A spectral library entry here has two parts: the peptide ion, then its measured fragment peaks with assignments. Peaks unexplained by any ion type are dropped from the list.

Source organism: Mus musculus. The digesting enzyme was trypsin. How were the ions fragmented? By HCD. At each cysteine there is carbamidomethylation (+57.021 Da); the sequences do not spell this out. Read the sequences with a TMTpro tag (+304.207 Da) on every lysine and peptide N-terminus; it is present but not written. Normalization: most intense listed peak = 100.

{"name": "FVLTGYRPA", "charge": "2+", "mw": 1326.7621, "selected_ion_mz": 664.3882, "m_z": [120.081,136.076,187.108,305.214,326.181,424.287,452.283,551.351,571.338,765.481,777.426,822.498,876.492,985.560,1124.641], "int": [13,24,49,19,15,15,45,33,100,15,26,20,45,17,26], "ion": ["immonium F","immonium Y","y2","cleaved tag","y3-NH3","a1","b1","b2","b7++","b4","y7","b5","y8","b6","b7-NH3"]}
Match confidence: 0.99

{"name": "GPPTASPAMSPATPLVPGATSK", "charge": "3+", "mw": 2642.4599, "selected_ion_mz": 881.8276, "m_z": [141.102,155.082,169.097,183.149,211.144,226.119,252.135,270.145,310.212,362.235,387.169,432.759,451.321,480.282,538.352,639.401,657.389,710.433,728.425,767.458,797.448,815.457,846.501,864.511,963.580,983.547,1114.587,1173.714,1183.611,1201.620,1369.708,1442.857,1470.762], "int": [5,3,9,8,13,5,5,9,5,6,3,13,8,3,8,11,6,4,12,6,10,31,5,100,5,14,17,15,7,32,4,4,11], "ion": ["internal PA-CO","internal PG","internal PA","internal PL-CO","internal PL","internal PGA","internal PTA-H2O","internal PTA","internal PLV","b1","internal SPAM","y6++","y1","internal PATPL","y2","y3","b4","y4","b5","y5","b6-H2O","b6","y6-H2O","y6","y7","b8","b9","y9","b10-H2O","b10","b12","y12","b13"]}
Match confidence: 0.99